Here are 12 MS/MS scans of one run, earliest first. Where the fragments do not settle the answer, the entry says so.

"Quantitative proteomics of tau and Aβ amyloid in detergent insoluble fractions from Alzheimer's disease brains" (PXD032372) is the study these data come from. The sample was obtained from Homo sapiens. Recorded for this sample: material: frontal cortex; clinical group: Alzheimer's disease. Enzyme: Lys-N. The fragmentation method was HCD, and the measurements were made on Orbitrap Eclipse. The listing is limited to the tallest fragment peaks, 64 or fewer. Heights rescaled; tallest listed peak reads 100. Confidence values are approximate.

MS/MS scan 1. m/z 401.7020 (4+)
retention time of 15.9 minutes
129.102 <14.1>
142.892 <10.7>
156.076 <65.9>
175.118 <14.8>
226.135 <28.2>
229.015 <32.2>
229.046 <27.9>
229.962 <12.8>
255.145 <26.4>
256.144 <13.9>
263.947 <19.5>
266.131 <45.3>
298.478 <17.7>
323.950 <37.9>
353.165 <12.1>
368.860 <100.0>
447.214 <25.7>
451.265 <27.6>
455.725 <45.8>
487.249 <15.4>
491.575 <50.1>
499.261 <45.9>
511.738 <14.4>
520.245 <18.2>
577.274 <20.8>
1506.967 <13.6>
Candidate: KSHGRTQDENPVVH (confidence 90%)
Precursor mass error: -4.6 ppm
Bonds covered: 5 of 13
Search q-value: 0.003
Taxon: Homo sapiens
Peaks accounted for: 156.076 [y1], 255.145 [y2], 451.265 [y4], 226.135 [y4++], 455.725 [b8++], 520.245 [b9++], 577.274 [b10++], 447.214 [b8-NH3++], 511.738 [b9-NH3++]

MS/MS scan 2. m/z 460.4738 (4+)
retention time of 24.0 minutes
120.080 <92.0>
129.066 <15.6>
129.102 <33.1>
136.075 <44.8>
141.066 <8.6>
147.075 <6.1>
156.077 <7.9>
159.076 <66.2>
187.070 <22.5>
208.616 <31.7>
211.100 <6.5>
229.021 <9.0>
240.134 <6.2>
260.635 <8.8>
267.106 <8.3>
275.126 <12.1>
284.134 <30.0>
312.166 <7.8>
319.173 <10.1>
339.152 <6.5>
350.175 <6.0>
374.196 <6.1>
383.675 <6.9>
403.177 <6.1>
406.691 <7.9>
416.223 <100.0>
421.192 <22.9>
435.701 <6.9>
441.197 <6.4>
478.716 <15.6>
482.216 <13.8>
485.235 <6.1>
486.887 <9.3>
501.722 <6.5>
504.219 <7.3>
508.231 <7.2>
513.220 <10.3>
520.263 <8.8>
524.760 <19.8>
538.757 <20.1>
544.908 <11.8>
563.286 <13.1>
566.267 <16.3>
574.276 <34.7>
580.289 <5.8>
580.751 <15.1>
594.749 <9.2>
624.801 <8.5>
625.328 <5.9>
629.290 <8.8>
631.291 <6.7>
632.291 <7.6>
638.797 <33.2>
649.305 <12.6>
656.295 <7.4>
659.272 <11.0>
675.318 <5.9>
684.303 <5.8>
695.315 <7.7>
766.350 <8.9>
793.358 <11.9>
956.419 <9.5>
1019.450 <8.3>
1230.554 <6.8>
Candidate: KESSSHHP[+15.9949]GIAEFPSRG (confidence 70%)
Peaks accounted for: 319.173 [y3], 416.223 [y4], 208.616 [y4++], 563.286 [y5], 656.295 [b6], 793.358 [b7], 482.216 [b9++], 538.757 [b10++], 574.276 [b11++], 638.797 [b12++], 240.134 [b2-H2O], 120.080 [immonium F]

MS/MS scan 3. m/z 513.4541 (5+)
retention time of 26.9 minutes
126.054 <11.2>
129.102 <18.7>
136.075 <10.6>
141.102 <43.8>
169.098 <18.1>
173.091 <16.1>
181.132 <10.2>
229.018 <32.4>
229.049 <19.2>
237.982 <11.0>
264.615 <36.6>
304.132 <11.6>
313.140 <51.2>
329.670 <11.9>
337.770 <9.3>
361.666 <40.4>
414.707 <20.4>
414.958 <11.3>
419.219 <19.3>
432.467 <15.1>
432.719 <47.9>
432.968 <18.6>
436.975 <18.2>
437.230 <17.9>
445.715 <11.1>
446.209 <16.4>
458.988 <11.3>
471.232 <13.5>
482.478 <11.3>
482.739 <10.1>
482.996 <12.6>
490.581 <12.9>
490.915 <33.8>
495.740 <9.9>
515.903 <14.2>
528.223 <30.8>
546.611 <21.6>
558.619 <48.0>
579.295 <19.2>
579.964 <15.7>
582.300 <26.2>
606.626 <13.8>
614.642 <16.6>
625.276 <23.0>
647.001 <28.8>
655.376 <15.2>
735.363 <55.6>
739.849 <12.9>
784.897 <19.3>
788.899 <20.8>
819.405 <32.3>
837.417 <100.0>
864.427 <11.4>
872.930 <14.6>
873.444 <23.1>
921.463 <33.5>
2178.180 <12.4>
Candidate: KHM[+15.9949]DPPPAPVQDRSPSPRHPDVS (confidence 90%)
Precursor mass error: -2.2 ppm
Bonds covered: 6 of 22
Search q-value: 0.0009
Taxon: Homo sapiens
Peaks accounted for: 788.899 [y14++], 837.417 [y15++], 558.619 [y15+++], 872.930 [y16++], 582.300 [y16+++], 921.463 [y17++], 614.642 [y17+++], 647.001 [y18+++], 528.223 [b4], 264.615 [b4++], 625.276 [b5], 313.140 [b5++], 361.666 [b6++], 445.715 [b8++], 864.427 [y16-NH3++], 304.132 [b5-H2O++]

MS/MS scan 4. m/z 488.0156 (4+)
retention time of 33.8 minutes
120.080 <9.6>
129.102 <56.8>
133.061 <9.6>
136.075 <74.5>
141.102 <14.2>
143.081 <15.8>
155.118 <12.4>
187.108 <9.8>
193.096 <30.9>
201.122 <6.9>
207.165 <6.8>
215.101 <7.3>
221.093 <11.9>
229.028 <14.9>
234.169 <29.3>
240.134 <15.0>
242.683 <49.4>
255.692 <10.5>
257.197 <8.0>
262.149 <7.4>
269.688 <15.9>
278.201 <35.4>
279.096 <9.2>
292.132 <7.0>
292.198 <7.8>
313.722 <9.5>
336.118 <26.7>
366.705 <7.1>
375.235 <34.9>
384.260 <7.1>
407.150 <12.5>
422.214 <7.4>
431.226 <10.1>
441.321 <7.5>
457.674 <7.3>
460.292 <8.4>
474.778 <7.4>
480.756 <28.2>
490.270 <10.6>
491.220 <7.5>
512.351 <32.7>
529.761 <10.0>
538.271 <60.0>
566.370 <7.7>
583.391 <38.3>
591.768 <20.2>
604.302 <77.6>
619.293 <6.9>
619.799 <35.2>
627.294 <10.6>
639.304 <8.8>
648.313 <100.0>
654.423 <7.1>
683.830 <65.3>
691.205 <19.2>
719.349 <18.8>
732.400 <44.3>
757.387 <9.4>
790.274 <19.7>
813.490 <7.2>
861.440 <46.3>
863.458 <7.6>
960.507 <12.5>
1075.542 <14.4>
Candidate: KKALAAAGYDVEKNN[+0.9840]SRI (confidence 75%); else KKALAAAGYDVEKN[+0.9840]NSRI (confidence 25%)
The peaks do not settle the modification site.
Peaks accounted for for the leading candidate: 375.235 [y3], 490.270 [y4], 604.302 [y5], 732.400 [y6], 366.705 [y6++], 861.440 [y7], 431.226 [y7++], 960.507 [y8], 480.756 [y8++], 1075.542 [y9], 538.271 [y9++], 619.799 [y10++], 648.313 [y11++], 683.830 [y12++], 719.349 [y13++], 257.197 [b2], 129.102 [b2++], 441.321 [b4], 512.351 [b5], 583.391 [b6], 292.198 [b6++], 654.423 [b7], 422.214 [y7-H2O++], 529.761 [y9-NH3++], 639.304 [y11-H2O++], 566.370 [b6-NH3], 143.081 [int(AA)], 187.108 [int(DV-CO)], 193.096 [int(GY-CO)], 215.101 [int(DV)], 221.093 [int(GY)], 279.096 [int(YD)], 336.118 [int(GYD)], 384.260 [int(KALA)], 136.075 [immonium Y]

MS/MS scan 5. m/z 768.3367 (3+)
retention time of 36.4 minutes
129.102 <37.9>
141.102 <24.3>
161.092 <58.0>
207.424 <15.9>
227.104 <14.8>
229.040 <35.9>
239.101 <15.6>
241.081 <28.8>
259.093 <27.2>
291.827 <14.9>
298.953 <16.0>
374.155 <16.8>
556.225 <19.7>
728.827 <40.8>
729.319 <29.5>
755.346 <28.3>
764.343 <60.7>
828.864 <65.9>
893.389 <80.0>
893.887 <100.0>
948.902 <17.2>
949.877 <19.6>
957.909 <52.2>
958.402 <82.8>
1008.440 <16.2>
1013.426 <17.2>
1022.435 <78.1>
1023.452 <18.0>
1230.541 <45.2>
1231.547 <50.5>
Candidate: no reliable match

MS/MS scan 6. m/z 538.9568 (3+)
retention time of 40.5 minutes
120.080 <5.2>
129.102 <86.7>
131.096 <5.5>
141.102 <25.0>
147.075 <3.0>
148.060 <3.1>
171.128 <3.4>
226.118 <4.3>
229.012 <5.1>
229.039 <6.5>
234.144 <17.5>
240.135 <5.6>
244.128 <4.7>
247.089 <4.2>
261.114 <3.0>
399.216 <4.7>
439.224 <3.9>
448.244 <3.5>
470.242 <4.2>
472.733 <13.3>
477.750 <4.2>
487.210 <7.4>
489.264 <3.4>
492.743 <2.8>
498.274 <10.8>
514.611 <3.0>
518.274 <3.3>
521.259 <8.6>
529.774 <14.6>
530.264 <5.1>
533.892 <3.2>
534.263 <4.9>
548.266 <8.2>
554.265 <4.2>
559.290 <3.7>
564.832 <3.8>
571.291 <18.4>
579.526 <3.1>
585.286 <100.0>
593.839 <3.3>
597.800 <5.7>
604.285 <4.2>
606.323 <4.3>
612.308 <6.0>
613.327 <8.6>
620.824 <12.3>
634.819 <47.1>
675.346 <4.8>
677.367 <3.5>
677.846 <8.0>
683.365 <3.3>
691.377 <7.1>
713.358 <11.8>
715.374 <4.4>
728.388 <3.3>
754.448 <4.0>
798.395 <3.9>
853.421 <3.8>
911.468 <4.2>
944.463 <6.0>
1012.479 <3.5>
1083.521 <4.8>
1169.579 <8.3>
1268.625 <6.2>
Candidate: [+57.0215]-KADDGRPFPQVIKS (confidence 15%); else K[+57.0215]ADDGRPFPQVIKS (confidence 10%); else KAD[+57.0215]DGRPFPQVIKS (confidence 5%); else KADD[+57.0215]GRPFPQVIKS (confidence 5%)
The peaks do not settle the modification site.
Peaks accounted for for the leading candidate: 234.144 [y2], 564.832 [y10++], 715.374 [y13++], 487.210 [b4], 944.463 [b8], 472.733 [b8++], 521.259 [b9++], 1169.579 [b10], 585.286 [b10++], 1268.625 [b11], 634.819 [b11++], 691.377 [b12++], 613.327 [y11-H2O++], 240.135 [b2-NH3], 120.080 [b2-H2O++], 226.118 [int(PQ)], 470.242 [int(PFPQ)]

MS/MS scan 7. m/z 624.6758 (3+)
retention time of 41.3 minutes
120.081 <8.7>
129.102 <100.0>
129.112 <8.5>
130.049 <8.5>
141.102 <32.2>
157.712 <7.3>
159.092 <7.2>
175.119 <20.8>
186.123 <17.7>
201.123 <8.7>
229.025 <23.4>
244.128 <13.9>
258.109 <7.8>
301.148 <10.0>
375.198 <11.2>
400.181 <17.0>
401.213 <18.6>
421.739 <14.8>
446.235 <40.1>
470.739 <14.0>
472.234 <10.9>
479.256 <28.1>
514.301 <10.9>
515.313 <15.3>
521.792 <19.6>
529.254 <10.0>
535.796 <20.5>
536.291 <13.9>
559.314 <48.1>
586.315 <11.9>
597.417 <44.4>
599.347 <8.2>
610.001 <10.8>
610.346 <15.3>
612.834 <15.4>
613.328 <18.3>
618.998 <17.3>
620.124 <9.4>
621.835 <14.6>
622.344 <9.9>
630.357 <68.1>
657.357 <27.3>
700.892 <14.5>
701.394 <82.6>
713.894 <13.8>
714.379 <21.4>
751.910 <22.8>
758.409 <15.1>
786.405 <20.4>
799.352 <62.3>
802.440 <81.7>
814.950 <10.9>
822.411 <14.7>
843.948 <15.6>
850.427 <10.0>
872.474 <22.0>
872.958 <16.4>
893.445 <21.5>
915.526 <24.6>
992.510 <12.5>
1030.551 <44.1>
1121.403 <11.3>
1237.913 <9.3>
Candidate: KDIDGK[+57.0215]KDITAALAAER (confidence 65%); else KDIDGKK[+57.0215]DITAALAAER (confidence 10%)
The peaks do not settle the modification site.
Peaks accounted for for the leading candidate: 175.119 [y1], 375.198 [y3], 446.235 [y4], 559.314 [y5], 630.357 [y6], 701.394 [y7], 802.440 [y8], 915.526 [y9], 1030.551 [y10], 700.892 [y13++], 758.409 [y14++], 814.950 [y15++], 872.474 [y16++], 244.128 [b2], 472.234 [b4], 529.254 [b5], 714.379 [b6], 421.739 [b7++], 479.256 [b8++], 535.796 [b9++], 586.315 [b10++], 621.835 [b11++], 657.357 [b12++], 713.894 [b13++], 613.328 [y6-NH3], 470.739 [b8-NH3++], 612.834 [b11-H2O++], 618.998 [p-NH3+++], 129.112 [immonium R]

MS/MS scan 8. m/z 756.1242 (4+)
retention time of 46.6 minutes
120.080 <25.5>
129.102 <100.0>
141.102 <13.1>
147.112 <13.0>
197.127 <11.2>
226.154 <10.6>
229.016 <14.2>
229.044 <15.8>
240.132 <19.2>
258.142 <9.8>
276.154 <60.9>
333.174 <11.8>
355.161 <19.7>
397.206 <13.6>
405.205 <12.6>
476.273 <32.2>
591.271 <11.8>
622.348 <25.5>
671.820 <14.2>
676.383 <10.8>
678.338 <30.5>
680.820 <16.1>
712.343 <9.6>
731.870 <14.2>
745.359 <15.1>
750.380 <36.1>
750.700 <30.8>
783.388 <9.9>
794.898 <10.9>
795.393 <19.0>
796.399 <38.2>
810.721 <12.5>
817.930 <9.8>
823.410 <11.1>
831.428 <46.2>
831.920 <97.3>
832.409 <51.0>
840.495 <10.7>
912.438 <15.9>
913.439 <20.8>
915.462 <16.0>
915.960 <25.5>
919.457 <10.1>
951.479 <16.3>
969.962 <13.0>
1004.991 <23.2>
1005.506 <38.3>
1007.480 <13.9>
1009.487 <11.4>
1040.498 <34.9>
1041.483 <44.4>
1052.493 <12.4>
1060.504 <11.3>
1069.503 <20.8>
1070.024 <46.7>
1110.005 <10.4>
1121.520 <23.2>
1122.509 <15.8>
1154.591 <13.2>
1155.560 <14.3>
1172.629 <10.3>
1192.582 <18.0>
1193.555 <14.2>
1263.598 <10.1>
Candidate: KAQ[+0.9840]GPAASAEEPKPVEAPAANSDQTVTVKE (confidence 80%)
Peaks accounted for: 276.154 [y2], 476.273 [y4], 676.383 [y6], 919.457 [y8], 1155.560 [y22++], 823.410 [y24+++], 783.388 [b9], 912.438 [b10], 1041.483 [b11], 731.870 [b15++], 796.399 [b16++], 831.920 [b17++], 915.960 [b19++], 951.479 [b20++], 258.142 [y2-H2O], 671.820 [y13-NH3++], 1121.520 [b12-NH3], 240.132 [int(PAA)], 355.161 [int(AQ[+0.9840]GP)], 397.206 [int(PVEA)]

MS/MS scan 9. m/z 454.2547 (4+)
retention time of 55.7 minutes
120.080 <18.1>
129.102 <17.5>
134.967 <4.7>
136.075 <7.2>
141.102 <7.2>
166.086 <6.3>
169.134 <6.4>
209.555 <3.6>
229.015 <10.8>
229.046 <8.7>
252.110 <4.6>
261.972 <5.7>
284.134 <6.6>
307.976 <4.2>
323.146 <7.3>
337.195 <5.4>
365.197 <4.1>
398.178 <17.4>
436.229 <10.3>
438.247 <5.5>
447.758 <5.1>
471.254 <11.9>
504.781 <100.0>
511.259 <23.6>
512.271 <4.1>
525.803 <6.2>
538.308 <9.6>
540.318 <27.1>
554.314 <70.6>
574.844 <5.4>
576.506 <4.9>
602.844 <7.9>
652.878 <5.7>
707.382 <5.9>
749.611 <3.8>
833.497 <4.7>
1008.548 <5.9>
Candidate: KGLD[+57.0215]PARVNVPVIGGHAG (confidence 30%); else [+57.0215]-KGLDPARVNVPVIGGHAG (confidence 5%)
The peaks do not settle the modification site.
Peaks accounted for for the leading candidate: 284.134 [y3], 398.178 [y5], 511.259 [y6], 707.382 [y8], 471.254 [b4], 447.758 [b8++], 1008.548 [b9], 504.781 [b9++], 554.314 [b10++], 602.844 [b11++], 323.146 [y4-H2O], 141.102 [b3-H2O++], 252.110 [int(GGH)], 538.308 [int(PARVN)]

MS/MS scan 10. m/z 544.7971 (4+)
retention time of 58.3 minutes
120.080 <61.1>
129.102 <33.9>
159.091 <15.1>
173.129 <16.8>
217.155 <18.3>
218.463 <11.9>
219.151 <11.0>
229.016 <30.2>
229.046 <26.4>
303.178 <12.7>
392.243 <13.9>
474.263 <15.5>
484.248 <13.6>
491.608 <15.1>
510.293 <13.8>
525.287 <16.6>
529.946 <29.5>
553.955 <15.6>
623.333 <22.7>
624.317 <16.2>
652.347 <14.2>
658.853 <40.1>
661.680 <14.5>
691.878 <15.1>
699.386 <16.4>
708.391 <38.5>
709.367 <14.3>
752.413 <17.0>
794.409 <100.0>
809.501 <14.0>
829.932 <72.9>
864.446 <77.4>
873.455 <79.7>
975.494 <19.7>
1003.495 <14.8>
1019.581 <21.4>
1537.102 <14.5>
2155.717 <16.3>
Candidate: KGRVSVPTH[+57.0215]PEAVGDASLTVV (confidence 30%)
Peaks accounted for: 217.155 [y2], 1019.581 [b9], 510.293 [b9++], 623.333 [b11++], 658.853 [b12++], 708.391 [b13++], 491.608 [b14+++], 794.409 [b15++], 529.946 [b15+++], 829.932 [b16++], 873.455 [b17++], 699.386 [b13-H2O++], 864.446 [b17-H2O++]

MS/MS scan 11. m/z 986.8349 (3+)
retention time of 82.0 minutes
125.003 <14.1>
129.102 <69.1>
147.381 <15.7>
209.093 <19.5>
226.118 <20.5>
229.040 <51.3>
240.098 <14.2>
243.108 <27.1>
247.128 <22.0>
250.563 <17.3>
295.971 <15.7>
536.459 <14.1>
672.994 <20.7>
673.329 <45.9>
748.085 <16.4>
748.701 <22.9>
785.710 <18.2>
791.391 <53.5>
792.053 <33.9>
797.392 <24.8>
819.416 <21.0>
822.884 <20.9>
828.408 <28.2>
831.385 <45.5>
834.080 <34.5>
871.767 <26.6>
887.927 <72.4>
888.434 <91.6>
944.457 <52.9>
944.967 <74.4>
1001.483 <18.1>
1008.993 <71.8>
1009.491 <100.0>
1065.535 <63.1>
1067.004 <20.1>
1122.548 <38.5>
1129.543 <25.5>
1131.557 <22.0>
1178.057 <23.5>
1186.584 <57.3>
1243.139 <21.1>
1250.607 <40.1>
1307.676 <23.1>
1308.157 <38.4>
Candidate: KNPPSARN[+0.9840]GGHETDAQILELNQQLVDL (confidence 75%); else KN[+0.9840]PPSARNGGHETDAQILELNQQLVDL (confidence 5%)
The peaks do not settle the modification site.
Peaks accounted for for the leading candidate: 247.128 [y2], 831.385 [b16++], 887.927 [b17++], 944.457 [b18++], 1008.993 [b19++], 1065.535 [b20++], 1122.548 [b21++], 1186.584 [b22++], 1250.607 [b23++], 226.118 [b2-NH3], 822.884 [b16-NH3++], 1178.057 [b22-NH3++], 888.434 [b17++ isotope], 1009.491 [b19++ isotope]

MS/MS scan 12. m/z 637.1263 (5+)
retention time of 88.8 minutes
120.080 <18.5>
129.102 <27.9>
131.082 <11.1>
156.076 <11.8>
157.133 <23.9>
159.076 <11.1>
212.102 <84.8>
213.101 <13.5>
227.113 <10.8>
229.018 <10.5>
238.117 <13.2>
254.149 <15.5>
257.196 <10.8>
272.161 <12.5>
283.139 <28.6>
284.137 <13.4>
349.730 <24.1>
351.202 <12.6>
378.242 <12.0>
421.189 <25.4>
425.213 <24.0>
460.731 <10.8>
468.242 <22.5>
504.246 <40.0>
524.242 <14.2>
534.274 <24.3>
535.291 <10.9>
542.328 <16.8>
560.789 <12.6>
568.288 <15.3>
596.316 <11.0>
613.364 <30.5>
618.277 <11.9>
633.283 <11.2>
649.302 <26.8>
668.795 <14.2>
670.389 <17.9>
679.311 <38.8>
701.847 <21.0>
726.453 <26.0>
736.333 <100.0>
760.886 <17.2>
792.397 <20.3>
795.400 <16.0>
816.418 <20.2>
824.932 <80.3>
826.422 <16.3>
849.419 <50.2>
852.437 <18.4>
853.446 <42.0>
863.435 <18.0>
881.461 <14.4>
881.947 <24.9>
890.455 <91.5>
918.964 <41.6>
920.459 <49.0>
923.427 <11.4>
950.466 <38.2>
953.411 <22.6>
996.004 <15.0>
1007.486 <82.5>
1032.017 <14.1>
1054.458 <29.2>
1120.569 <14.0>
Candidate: KKVADALTNAVAHVDDMPNALSALSDLH[+57.0215]AH (confidence 50%); else KKVADALTNAVAHVDDMPNALSALSDLHAH[+57.0215] (confidence 25%)
The peaks do not settle the modification site.
Peaks accounted for for the leading candidate: 156.076 [y1], 227.113 [y2], 421.189 [y3], 534.274 [y4], 649.302 [y5], 736.333 [y6], 849.419 [y7], 425.213 [y7++], 920.459 [y8], 460.731 [y8++], 1007.486 [y9], 504.246 [y9++], 1120.569 [y10], 560.789 [y10++], 468.242 [y13+++], 257.196 [b2], 129.102 [b2++], 542.328 [b5], 613.364 [b6], 726.453 [b7], 824.932 [b16++], 890.455 [b17++], 996.004 [b19++], 923.427 [y17-NH3++], 816.418 [b16-NH3++], 881.947 [b17-NH3++], 131.082 [int(SA-CO)], 159.076 [int(SA)], 212.102 [int(PN)], 254.149 [int(ALS-H2O)], 272.161 [int(ALS)], 283.139 [int(PNA)]